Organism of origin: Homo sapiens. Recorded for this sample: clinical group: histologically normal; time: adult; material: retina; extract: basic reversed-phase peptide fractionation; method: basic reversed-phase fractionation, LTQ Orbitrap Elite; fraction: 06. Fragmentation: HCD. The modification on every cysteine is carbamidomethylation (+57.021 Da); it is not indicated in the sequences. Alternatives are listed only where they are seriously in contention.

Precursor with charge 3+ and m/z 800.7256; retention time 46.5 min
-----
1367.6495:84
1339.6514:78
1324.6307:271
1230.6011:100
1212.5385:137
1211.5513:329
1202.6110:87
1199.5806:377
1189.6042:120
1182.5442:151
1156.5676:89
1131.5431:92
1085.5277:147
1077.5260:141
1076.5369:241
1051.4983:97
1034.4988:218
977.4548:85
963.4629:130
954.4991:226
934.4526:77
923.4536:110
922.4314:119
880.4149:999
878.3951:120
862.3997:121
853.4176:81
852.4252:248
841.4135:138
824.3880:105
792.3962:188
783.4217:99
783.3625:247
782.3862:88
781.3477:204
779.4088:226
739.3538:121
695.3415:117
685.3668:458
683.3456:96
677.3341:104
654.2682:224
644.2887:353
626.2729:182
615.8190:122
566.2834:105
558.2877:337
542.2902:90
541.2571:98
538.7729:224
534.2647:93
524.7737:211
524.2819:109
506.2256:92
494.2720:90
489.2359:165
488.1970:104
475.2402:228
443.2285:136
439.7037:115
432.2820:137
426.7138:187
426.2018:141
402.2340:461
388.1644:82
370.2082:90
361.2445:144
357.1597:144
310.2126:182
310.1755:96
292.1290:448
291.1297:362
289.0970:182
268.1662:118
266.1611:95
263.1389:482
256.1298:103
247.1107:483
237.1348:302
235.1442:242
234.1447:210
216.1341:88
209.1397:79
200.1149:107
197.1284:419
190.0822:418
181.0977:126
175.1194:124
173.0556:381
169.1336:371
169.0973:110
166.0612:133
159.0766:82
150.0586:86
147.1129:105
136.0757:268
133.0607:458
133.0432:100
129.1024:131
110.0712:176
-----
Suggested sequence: VHKEDDGVPVICQVEHPAVTGN [0.99]
Modifications: only the fixed ones
Molecular formula: C102H162N30O35S
Precursor mass error: +0.4 ppm
Matched intensity: 38%
Bonds covered: 14 of 21
Taxon: Homo sapiens
Neutral mass: 2399.155 Da
Residues the ladder does not order: V1-H2, K3-E4, D5-G7, C12-Q13, P17-V19
Fragment annotation: Imm-H (110.0712), Imm-C(cam) (133.0432), y1 (133.0607), y2-NH3 (173.0556), y2 (190.0822), a2 (209.1397), b2 (237.1348), int(PAV) (268.1662), y3 (291.1297), int(PVI) (310.2126), int(CQV) (388.1644), y5-H2O (443.2285), int(KEDD) (488.1970), b9++ (489.2359), b4 (494.2720), b10++ (538.7729), y6-NH3 (541.2571), y6 (558.2877), y7-H2O (677.3341), y7 (695.3415), b13++ (739.3538), b7 (781.3477), y8 (824.3880), a8 (852.4252), b15++ (853.4176), b8-H2O (862.3997), b8 (880.4149), y9 (923.4536), y10-NH3 (1034.4988), b10 (1076.5369), y11 (1211.5513), y12 (1324.6307)